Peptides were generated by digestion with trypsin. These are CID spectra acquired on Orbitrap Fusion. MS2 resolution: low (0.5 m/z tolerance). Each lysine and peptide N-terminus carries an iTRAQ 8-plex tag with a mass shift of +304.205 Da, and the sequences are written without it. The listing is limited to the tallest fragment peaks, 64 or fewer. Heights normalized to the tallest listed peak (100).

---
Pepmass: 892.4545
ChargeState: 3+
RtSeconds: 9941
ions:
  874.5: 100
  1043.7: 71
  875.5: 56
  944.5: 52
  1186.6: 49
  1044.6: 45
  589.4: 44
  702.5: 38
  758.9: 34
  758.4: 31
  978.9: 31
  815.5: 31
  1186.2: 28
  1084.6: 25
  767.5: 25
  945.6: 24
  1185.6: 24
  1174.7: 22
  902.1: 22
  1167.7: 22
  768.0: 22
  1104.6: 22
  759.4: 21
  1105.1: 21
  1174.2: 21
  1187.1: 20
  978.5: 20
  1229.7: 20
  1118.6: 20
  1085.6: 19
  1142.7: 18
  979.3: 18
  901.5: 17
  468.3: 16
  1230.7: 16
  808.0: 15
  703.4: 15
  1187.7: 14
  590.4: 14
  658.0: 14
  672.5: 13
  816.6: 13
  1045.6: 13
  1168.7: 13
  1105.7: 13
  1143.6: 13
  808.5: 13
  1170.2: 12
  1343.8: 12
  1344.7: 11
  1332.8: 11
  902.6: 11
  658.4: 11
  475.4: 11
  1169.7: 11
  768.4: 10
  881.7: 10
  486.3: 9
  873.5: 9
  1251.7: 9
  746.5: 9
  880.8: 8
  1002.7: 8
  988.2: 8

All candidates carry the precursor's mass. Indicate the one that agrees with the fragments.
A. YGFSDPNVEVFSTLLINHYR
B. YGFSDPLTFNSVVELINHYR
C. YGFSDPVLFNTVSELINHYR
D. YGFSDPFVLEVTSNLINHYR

B fits best. The matched b and y ions number 14 for A, 20 for B, 14 for C and 13 for D.

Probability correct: 99%
Explained peaks: 475.4 y3+, 589.4 y4+, 702.5 y5+, 815.5 y6+, 944.5 y7+, 1043.7 y8+, 1142.7 y9+, 1229.7 y10+, 1343.8 y11+, 901.5 y15++, 1002.7 y17++, 1104.6 y19++, 468.3 b1+, 874.5 b5+, 1084.6 b7+, 1185.6 b8+, 1332.8 b9+, 767.5 b11++, 1167.7 b8-H2O+, 758.4 b11-H2O++, 808.0 b12-H2O++, 672.5 b3+ or y11++, 590.4 y4+ iso1, 703.4 y5+ iso1, 816.6 y6+ iso1, 875.5 b5+ iso1, 945.6 y7+ iso1, 1044.6 y8+ iso1, 1085.6 b7+ iso1, 1143.6 y9+ iso1, 1168.7 b8-H2O+ iso1, 1230.7 y10+ iso1, 1344.7 y11+ iso1